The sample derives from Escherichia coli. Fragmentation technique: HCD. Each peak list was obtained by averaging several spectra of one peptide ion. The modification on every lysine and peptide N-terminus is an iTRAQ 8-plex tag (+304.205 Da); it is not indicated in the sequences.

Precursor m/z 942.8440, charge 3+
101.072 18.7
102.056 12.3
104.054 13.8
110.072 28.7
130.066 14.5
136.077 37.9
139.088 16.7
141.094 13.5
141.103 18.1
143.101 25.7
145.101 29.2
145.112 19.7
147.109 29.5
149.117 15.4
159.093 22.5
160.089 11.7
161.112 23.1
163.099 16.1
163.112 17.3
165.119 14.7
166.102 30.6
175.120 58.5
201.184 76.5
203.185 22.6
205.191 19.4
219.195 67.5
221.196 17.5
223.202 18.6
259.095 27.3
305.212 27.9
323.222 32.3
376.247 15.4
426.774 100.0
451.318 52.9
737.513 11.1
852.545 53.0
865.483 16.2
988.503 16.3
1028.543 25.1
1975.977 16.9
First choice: KDPPFDTEFIYATYILER
Posterior probability: 0.90
Competing matches: none close
Modifications: only the fixed ones
Chemical formula: C119[13C]14H200N28[15N]2O37
Share of listed intensity explained: 31%
Bonds covered: 5 of 17
Protein match: Glutathione synthetase (gshB, P04425)
Protein positions: 87-104
Protein's organism: Escherichia coli
Stretches of unproven order: P3-I10, A12-E17
Peak identities: 102.056 (immonium E), 136.077 (immonium Y), 175.120 (y1), 305.212 (intact tag), 426.774 (b2++), 737.513 (b1), 852.545 (b2), 865.483 (y7), 1028.543 (y8)